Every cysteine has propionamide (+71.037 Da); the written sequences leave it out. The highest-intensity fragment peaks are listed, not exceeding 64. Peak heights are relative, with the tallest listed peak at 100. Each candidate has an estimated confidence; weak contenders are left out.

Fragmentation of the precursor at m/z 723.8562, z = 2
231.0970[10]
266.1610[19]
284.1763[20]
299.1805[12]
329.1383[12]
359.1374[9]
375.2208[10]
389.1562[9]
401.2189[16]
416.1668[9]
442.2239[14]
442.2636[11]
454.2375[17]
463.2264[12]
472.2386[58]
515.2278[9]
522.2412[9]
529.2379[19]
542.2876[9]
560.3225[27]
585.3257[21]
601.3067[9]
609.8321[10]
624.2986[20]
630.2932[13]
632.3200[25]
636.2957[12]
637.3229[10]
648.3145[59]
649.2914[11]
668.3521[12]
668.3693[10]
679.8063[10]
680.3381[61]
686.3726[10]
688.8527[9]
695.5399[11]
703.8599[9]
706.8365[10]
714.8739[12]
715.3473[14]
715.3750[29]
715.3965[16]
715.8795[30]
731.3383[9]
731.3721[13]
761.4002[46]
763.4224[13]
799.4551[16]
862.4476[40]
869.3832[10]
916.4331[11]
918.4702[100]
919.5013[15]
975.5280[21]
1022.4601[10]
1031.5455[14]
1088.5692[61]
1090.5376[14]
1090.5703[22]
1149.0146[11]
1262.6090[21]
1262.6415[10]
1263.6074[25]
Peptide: SPCGLTEQYLHK - 0.99
Calculated mass: 1445.6973 Da
Error: +0.4 ppm
Cleavages seen: 8 of 11
Species: Homo sapiens
Neutral mass: 1445.698 Da
Annotation:
| m/z | ion |
|---|---|
| 284.1763 | y2 |
| 560.3225 | y4 |
| 918.4702 | y7 |
| 1031.5455 | y8 |
| 1088.5692 | y9 |
| 1262.6090 | y10 |
| 680.3381 | y11^2 |
| 359.1374 | b3 |
| 416.1668 | b4 |
| 529.2379 | b5 |
| 630.2932 | b6 |
| 266.1610 | y2-18 |
| 869.3832 | b8-18 |
| 715.3473 | precursor-17^2 |
| 472.2386 | int. LTEQ |
| 1263.6074 | y10 13C |

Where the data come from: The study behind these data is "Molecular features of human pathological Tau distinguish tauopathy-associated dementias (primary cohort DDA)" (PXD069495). Sample organism: Homo sapiens. Experimental condition: material: cerebral cortex; clinical group: Alzheimer disease; extract: sarkosyl-insoluble fraction. Protease used: trypsin. Tandem mass spectra were obtained on timsTOF Pro.